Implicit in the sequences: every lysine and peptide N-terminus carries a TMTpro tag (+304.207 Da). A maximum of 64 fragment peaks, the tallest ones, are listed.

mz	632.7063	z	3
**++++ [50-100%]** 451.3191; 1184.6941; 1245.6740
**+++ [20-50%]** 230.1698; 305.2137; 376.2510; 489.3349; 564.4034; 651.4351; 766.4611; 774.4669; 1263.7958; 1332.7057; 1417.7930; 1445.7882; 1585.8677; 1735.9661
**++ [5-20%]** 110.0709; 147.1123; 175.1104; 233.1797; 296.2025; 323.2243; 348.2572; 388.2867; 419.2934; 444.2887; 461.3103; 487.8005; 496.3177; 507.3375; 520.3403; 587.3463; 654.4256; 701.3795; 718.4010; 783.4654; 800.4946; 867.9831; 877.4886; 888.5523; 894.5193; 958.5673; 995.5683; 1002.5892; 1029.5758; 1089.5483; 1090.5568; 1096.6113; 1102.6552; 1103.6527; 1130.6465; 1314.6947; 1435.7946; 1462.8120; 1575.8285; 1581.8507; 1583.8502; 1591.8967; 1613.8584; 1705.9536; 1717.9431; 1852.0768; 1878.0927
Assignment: RPLETTQDSLK
ID confidence: 99%
Mods: only the fixed ones | Elemental formula: C70[13C]14H144N18[15N]4O26 | Calculated mass: 1895.0973 Da | Precursor mass error: -0.1 ppm | Intensity explained: 46% | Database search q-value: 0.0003 | Protein match: HCLS1-binding protein 3 (Hs1bp3, Q3TC93) | Protein's organism: Mus musculus
Marked peaks:
mz,ion
1245.6740,b8
451.3191,y1
651.4351,y3
1332.7057,b9
1445.7882,b10
564.4034,y2
1417.7930,y10-H2O
766.4611,y4
305.2137,intact tag
1130.6465,b7
461.3103,b1
800.4946,b4
783.4654,b4-NH3
1102.6552,a7
1002.5892,b6
654.4256,b3-NH3
1314.6947,b9-H2O
877.4886,y5-NH3
894.5193,y5
1435.7946,y10
1096.6113,y7
995.5683,y6
718.4010,y10^2

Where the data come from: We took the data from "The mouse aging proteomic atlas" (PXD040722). Sample organism: Mus musculus. The sample: strain: C57BL/6J; genotype: wild type; mixed in run: ages 6, 15, 24 and 30 months. The peptides result from digestion with trypsin. MS/MS acquired on Orbitrap Fusion Lumos.